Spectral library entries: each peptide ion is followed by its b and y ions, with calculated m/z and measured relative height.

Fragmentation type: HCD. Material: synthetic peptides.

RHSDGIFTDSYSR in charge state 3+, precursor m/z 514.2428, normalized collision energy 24
#1 175.119 | 60 (y1)
#2 248.617 | 40 (b4(2+))
#3 262.151 | 50 (y2)
#4 277.128 | 90 (b5(2+))
#5 294.167 | 10 (b2)
#6 333.670 | 240 (b6(2+))
#7 364.664 | 110 (y6(2+))
#8 407.204 | 220 (b7(2+))
#9 425.214 | 110 (y3)
#10 438.198 | 210 (y7(2+))
#11 457.728 | 90 (b8(2+))
#12 496.226 | 50 (b4)
#13 512.246 | 320 (y4)
#14 515.241 | 140 (b9(2+))
#15 553.248 | 360 (b5)
#16 558.757 | 50 (b10(2+))
#17 627.273 | 639 (y5)
#18 666.332 | 999 (b6)
#19 728.321 | 689 (y6)
#20 813.400 | 220 (b7)
#21 875.389 | 410 (y7)
#22 1045.495 | 20 (y9)

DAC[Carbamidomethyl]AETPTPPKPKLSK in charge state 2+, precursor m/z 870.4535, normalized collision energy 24
#1 147.113 | 30 (y1)
#2 234.145 | 150 (y2)
#3 347.102 | 340 (b3)
#4 347.229 | 120 (y3)
#5 418.139 | 190 (b4)
#6 547.182 | 250 (b5)
#7 572.377 | 300 (y5)
#8 597.366 | 150 (y11(2+))
#9 648.229 | 480 (b6)
#10 697.406 | 120 (y13(2+))
#11 753.885 | 180 (b14(2+))
#12 777.421 | 240 (y14(2+))
#13 797.401 | 90 (b15(2+))
#14 812.940 | 330 (y15(2+))
#15 846.330 | 150 (b8)
#16 894.577 | 659 (y8)
#17 1092.678 | 999 (y10)
#18 1168.530 | 80 (b11)
#19 1193.725 | 340 (y11)
#20 1322.768 | 180 (y12)

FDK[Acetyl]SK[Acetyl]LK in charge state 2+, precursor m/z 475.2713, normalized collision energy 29
#1 147.113 | 410 (y1)
#2 260.197 | 220 (y2)
#3 430.302 | 170 (y3)
#4 433.208 | 40 (b3)
#5 517.334 | 999 (y4)
#6 520.240 | 50 (b4)
#7 690.346 | 240 (b5)
#8 803.430 | 100 (b6)

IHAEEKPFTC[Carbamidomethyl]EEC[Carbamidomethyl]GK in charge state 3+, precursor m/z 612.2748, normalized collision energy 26
#1 147.113 | 20 (y1)
#2 204.134 | 20 (y2)
#3 251.150 | 460 (b2)
#4 322.187 | 70 (b3)
#5 364.165 | 40 (y3)
#6 451.230 | 20 (b4)
#7 476.748 | 20 (b8(2+))
#8 493.208 | 20 (y4)
#9 527.272 | 10 (b9(2+))
#10 564.228 | 90 (y9(2+))
#11 580.273 | 30 (b5)
#12 607.287 | 30 (b10(2+))
#13 622.250 | 20 (y5)
#14 628.276 | 50 (y10(2+))
#15 692.797 | 60 (y11(2+))
#16 708.367 | 20 (b6)
#17 736.330 | 10 (b12(2+))
#18 757.319 | 80 (y12(2+))
#19 782.281 | 40 (y6)
#20 792.837 | 999 (y13(2+))
#21 861.367 | 40 (y14(2+))
#22 883.328 | 50 (y7)
#23 1030.397 | 20 (y8)
#24 1127.450 | 140 (y9)

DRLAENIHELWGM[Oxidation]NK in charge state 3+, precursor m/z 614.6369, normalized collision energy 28
#1 147.113 | 119 (y1)
#2 261.156 | 119 (y2)
#3 272.135 | 24 (b2)
#4 465.213 | 166 (y4)
#5 475.246 | 595 (b8(2+))
#6 515.742 | 357 (y8(2+))
#7 539.767 | 999 (b9(2+))
#8 572.284 | 48 (y9(2+))
#9 585.299 | 143 (b5)
#10 596.309 | 547 (b10(2+))
#11 629.306 | 48 (y10(2+))
#12 651.292 | 333 (y5)
#13 689.349 | 143 (b11(2+))
#14 699.342 | 380 (b6)
#15 717.860 | 285 (b12(2+))
#16 729.346 | 48 (y12(2+))
#17 764.376 | 357 (y6)
#18 785.888 | 48 (y13(2+))
#19 791.378 | 190 (b13(2+))
#20 812.426 | 666 (b7)
#21 848.399 | 71 (b14(2+))
#22 893.419 | 357 (y7)
#23 949.485 | 48 (b8)
#24 1030.477 | 119 (y8)
#25 1191.612 | 24 (b10)

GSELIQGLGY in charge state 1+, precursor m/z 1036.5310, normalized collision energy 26
#1 145.061 | 20 (b2)
#2 239.103 | 80 (y2)
#3 274.103 | 180 (b3)
#4 352.187 | 40 (y3)
#5 387.187 | 739 (b4)
#6 409.208 | 40 (y4)
#7 500.271 | 599 (b5)
#8 537.267 | 939 (y5)
#9 628.330 | 370 (b6)
#10 650.351 | 260 (y6)
#11 685.352 | 649 (b7)
#12 798.436 | 999 (b8)
#13 855.457 | 330 (b9)
#14 892.477 | 10 (y8)

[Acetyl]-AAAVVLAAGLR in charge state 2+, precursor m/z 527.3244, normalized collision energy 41
#1 175.119 | 200 (y1)
#2 185.092 | 839 (b2)
#3 256.129 | 999 (b3)
#4 288.203 | 30 (y2)
#5 345.224 | 110 (y3)
#6 355.198 | 420 (b4)
#7 416.262 | 180 (y4)
#8 454.266 | 110 (b5)
#9 487.299 | 350 (y5)
#10 567.350 | 20 (b6)
#11 600.383 | 500 (y6)
#12 699.451 | 719 (y7)
#13 798.520 | 280 (y8)
#14 869.557 | 60 (y9)
#15 940.594 | 10 (y10)

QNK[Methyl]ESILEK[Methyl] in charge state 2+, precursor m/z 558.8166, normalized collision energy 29
#1 161.128 | 999 (y1)
#2 243.109 | 70 (b2)
#3 290.171 | 310 (y2)
#4 403.255 | 160 (y3)
#5 437.766 | 300 (y7(2+))
#6 494.787 | 500 (y8(2+))
#7 514.262 | 160 (b4)
#8 603.371 | 240 (y5)
#9 714.378 | 260 (b6)
#10 732.414 | 559 (y6)
#11 827.462 | 210 (b7)
#12 874.524 | 410 (y7)
#13 956.505 | 410 (b8)

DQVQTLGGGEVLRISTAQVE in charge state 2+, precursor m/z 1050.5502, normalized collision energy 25
#1 148.060 | 90 (y1)
#2 244.093 | 539 (b2)
#3 247.129 | 180 (y2)
#4 343.161 | 330 (b3)
#5 375.187 | 440 (y3)
#6 446.225 | 120 (y4)
#7 471.220 | 180 (b4)
#8 547.272 | 120 (y5)
#9 572.267 | 300 (b5)
#10 634.304 | 130 (y6)
#11 685.352 | 280 (b6)
#12 742.373 | 160 (b7)
#13 747.388 | 110 (y7)
#14 863.460 | 130 (b17(2+))
#15 879.473 | 180 (y17(2+))
#16 903.489 | 410 (y8)
#17 927.489 | 709 (b18(2+))
#18 929.007 | 110 (y18(2+))
#19 977.024 | 999 (b19(2+))
#20 985.458 | 100 (b10)
#21 1016.573 | 220 (y9)
#22 1084.527 | 120 (b11)
#23 1115.642 | 150 (y10)
#24 1197.611 | 130 (b12)
#25 1301.706 | 130 (y12)
#26 1353.712 | 160 (b13)
#27 1358.727 | 160 (y13)
#28 1415.749 | 470 (y14)
#29 1466.796 | 140 (b14)
#30 1528.833 | 90 (y15)

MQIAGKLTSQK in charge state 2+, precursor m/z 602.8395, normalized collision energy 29
#1 147.113 | 79 (y1)
#2 260.106 | 999 (b2)
#3 275.171 | 23 (y2)
#4 362.203 | 57 (y3)
#5 373.190 | 227 (b3)
#6 381.229 | 11 (y7(2+))
#7 416.748 | 34 (y8(2+))
#8 444.228 | 57 (b4)
#9 463.251 | 91 (y4)
#10 473.290 | 216 (y9(2+))
#11 537.319 | 136 (y10(2+))
#12 576.335 | 102 (y5)
#13 629.344 | 11 (b6)
#14 704.430 | 34 (y6)
#15 742.428 | 23 (b7)
#16 761.452 | 307 (y7)
#17 832.489 | 590 (y8)
#18 843.476 | 23 (b8)
#19 930.508 | 11 (b9)
#20 945.573 | 636 (y9)
#21 1058.566 | 23 (b10)
#22 1073.631 | 34 (y10)

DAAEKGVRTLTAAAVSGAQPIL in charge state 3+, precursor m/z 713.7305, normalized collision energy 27
#1 132.102 | 50 (y1)
#2 187.071 | 50 (b2)
#3 245.186 | 100 (y2)
#4 258.108 | 70 (b3)
#5 342.239 | 959 (y3)
#6 387.151 | 50 (b4)
#7 470.297 | 20 (y4)
#8 515.246 | 20 (b5)
#9 607.330 | 40 (b12(2+))
#10 642.849 | 190 (b13(2+))
#11 671.336 | 30 (b7)
#12 678.367 | 559 (b14(2+))
#13 685.388 | 40 (y7)
#14 727.902 | 420 (b15(2+))
#15 771.418 | 220 (b16(2+))
#16 784.456 | 20 (y8)
#17 799.928 | 430 (b17(2+))
#18 827.437 | 30 (b8)
#19 835.447 | 290 (b18(2+))
#20 899.476 | 999 (b19(2+))
#21 928.485 | 20 (b9)
#22 941.541 | 20 (y19(2+))
#23 997.568 | 20 (y11)
#24 1041.569 | 20 (b10)
#25 1142.616 | 20 (b11)
#26 1213.654 | 20 (b12)
#27 1284.691 | 60 (b13)
#28 1355.728 | 40 (b14)
#29 1454.796 | 60 (b15)
#30 1669.887 | 20 (b18)